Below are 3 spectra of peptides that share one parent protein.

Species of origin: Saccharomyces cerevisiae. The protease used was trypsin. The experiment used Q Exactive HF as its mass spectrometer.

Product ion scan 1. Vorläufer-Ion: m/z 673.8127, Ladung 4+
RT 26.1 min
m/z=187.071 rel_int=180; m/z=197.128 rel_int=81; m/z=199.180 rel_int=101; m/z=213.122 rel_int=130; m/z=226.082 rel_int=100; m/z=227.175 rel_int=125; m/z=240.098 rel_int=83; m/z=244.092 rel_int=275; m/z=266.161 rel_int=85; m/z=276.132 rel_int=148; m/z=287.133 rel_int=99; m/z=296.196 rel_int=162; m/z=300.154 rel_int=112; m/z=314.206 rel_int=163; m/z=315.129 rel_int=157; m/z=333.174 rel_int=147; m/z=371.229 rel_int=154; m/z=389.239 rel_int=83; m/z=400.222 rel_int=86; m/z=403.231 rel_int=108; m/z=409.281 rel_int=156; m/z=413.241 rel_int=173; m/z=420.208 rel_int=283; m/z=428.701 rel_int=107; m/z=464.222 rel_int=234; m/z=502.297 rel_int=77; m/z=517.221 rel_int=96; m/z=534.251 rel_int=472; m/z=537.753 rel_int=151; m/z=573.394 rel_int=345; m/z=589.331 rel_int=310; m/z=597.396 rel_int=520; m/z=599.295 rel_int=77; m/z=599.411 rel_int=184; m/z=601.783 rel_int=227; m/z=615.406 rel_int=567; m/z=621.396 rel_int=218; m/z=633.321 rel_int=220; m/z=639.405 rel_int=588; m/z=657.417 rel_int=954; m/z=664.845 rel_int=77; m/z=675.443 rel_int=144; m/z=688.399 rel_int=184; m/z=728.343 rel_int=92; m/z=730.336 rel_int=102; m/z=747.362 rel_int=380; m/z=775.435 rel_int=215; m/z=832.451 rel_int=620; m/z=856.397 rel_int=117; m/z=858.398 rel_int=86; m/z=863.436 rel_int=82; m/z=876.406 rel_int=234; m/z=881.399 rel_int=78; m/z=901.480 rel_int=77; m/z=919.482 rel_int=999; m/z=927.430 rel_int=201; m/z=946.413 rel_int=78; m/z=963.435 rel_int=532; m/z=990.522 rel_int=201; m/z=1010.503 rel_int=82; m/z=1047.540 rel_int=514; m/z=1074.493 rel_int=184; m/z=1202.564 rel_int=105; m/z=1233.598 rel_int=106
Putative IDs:
1. KHSM[Oxidation]VEQAFQIGNNESENVNSGEK (near certain)
Marked peaks:
266.16,b2
300.15,b5(2+)
333.17,y3
420.21,y4
428.70,b7(2+)
464.22,b8(2+)
517.22,y5-17
534.25,y5
537.75,b9(2+)
599.30,b5
601.78,b10(2+)
633.32,y6
728.34,b6
730.34,y7-17
747.36,y7
856.40,b7
858.40,y8-18
863.44,b8-64
876.41,y8
927.43,b8
946.41,y9-17
963.44,y9
1010.50,b9-64
1074.49,b9
1202.56,b10

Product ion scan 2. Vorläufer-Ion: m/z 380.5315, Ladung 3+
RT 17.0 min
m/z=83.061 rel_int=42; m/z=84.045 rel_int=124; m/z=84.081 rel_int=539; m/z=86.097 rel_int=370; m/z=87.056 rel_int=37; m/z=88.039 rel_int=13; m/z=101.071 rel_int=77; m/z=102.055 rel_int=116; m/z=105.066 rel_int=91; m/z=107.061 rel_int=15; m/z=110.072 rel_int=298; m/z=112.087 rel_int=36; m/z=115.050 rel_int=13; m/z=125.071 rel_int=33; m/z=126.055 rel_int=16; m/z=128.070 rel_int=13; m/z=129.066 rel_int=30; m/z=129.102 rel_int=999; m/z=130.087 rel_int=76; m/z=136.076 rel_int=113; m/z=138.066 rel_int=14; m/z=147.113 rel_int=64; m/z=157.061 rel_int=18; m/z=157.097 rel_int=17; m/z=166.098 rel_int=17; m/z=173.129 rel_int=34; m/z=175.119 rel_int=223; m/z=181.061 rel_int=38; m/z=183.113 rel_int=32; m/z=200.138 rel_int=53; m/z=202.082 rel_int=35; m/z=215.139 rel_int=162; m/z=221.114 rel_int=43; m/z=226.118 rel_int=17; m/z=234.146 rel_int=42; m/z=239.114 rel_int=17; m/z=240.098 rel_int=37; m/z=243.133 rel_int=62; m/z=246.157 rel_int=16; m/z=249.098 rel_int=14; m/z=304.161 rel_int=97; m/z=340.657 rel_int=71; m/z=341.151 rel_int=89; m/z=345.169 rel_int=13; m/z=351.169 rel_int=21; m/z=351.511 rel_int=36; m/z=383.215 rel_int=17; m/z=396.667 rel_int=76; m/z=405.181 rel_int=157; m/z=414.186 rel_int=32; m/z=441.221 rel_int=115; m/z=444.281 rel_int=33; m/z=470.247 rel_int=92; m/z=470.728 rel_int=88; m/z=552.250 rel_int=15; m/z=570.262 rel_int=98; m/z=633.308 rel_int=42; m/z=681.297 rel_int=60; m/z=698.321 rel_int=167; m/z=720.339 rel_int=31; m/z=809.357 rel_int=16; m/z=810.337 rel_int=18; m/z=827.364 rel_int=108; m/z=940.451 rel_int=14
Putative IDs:
1. AKLEQEHER (near certain)
Marked peaks:
84.05,immonium E-18
84.08,immonium K-17
86.10,immonium L/I
101.07,immonium Q
102.06,immonium E
110.07,immonium H
112.09,immonium R-17
175.12,y1
183.11,b2-17
200.14,b2
221.11,y3(2+)
304.16,y2
340.66,y5-18(2+)
341.15,y5-17(2+)
405.18,y6-18(2+)
414.19,y6(2+)
441.22,y3
470.73,y7(2+)
552.25,y4-18
570.26,y4
681.30,y5-17
698.32,y5
809.36,y6-18
810.34,y6-17
827.36,y6
940.45,y7
Probable co-eluting peptide: SQSNSYSHAR (3+), giving y2 246.16, y3 383.22, y4 470.25, y5 633.31, y6 720.34

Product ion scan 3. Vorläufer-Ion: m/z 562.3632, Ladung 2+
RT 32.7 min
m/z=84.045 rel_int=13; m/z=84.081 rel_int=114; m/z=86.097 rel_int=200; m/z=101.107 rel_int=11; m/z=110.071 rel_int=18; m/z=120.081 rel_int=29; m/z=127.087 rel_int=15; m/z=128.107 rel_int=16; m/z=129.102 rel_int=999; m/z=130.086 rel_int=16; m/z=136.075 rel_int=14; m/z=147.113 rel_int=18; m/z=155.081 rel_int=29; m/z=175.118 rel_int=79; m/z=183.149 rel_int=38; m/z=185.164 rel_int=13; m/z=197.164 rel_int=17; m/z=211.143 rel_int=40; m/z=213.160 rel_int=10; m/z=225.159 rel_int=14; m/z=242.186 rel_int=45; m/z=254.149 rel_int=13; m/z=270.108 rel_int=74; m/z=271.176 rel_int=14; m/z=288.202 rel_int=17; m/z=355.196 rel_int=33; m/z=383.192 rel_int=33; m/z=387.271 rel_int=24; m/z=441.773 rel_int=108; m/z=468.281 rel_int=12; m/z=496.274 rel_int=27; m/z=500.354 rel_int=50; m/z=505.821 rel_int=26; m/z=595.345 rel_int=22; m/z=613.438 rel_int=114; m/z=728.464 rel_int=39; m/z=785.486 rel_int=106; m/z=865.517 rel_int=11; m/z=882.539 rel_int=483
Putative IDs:
1. IKPGDILVIR (near certain)
Marked peaks:
84.08,immonium K-17
86.10,immonium L/I
101.11,immonium K
127.09,internal PG-28
155.08,internal PG
175.12,y1
185.16,internal LV-28
213.16,internal LV
225.16,b2-17
242.19,b2
270.11,internal PGD
271.18,y2-17
288.20,y2
383.19,internal PGDI
387.27,y3
441.77,y8(2+)
496.27,internal PGDIL
500.35,y4
505.82,y9(2+)
595.35,internal PGDILV
613.44,y5
728.46,y6
785.49,y7
865.52,y8-17
882.54,y8

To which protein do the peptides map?
Myosin tail region-interacting protein MTI1 (BBC1, P47068).

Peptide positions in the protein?
AKLEQEHER (286-294), KHSMVEQAFQIGNNESENVNSGEK (563-586), IKPGDILVIR (1070-1079).

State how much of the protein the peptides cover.
In residues: 43 of 1157, or 4%.